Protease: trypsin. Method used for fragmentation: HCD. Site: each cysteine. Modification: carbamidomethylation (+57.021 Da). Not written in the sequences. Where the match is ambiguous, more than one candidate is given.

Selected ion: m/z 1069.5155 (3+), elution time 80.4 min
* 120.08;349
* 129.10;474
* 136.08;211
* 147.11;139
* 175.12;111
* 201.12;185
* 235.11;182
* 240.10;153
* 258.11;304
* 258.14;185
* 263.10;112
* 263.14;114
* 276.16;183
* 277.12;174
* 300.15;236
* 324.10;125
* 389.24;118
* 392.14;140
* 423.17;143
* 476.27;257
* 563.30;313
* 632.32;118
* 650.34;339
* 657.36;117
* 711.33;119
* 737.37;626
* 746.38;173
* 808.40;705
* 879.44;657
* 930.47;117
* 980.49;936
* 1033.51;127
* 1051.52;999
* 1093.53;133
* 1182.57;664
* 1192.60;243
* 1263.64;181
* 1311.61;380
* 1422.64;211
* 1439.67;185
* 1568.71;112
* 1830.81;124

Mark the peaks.
m/z 147.11: y1
m/z 276.16: y2
m/z 389.24: y3
m/z 476.27: y4
m/z 563.30: y5
m/z 650.34: y6
m/z 737.37: y7
m/z 808.40: y8
m/z 879.44: y9
m/z 980.49: y10
m/z 1051.52: y11
m/z 1182.57: y12
m/z 1311.61: y13
m/z 1439.67: y14
m/z 1568.71: y15
m/z 1830.81: y17
m/z 657.36: b5
m/z 930.47: b7
m/z 1093.53: b8
m/z 1192.60: b9
m/z 1263.64: b10
m/z 632.32: b10++
m/z 746.38: b12++
m/z 129.10: y1-H2O
m/z 258.14: y2-H2O
m/z 1033.51: y11-H2O
m/z 1422.64: y14-NH3
m/z 711.33: y14-H2O++
m/z 201.12: int(SL)
m/z 235.11: int(DF-CO)
m/z 240.10: int(EQ-H2O)
m/z 258.11: int(EQ)
m/z 263.10: int(DF)
m/z 263.14: int(YV)
m/z 277.12: int(FE)
m/z 300.15: int(ALD)
m/z 324.10: int(CY)
m/z 392.14: int(DFE)
m/z 423.17: int(CYV)
m/z 120.08: immonium F
m/z 136.08: immonium Y

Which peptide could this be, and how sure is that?
[Carbamyl]-DIKEKLCYVALDFEQEMATAASSSSLEK, very likely, 90%

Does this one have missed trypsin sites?
The number of missed sites is 2: after K3 and K5.

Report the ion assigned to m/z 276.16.
m/z 276.16 corresponds to y2, i.e. the last 2 residues (EK), charge 1+.

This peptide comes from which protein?
Actin, cytoplasmic 2 (ACTG1, P63261), residues 211 to 238 (not unique: other genes encoding it, 2).

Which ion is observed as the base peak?
Ion: y11. m/z: 1051.52. Corresponds to the last 11 residues (ATAASSSSLEK), charge 1+.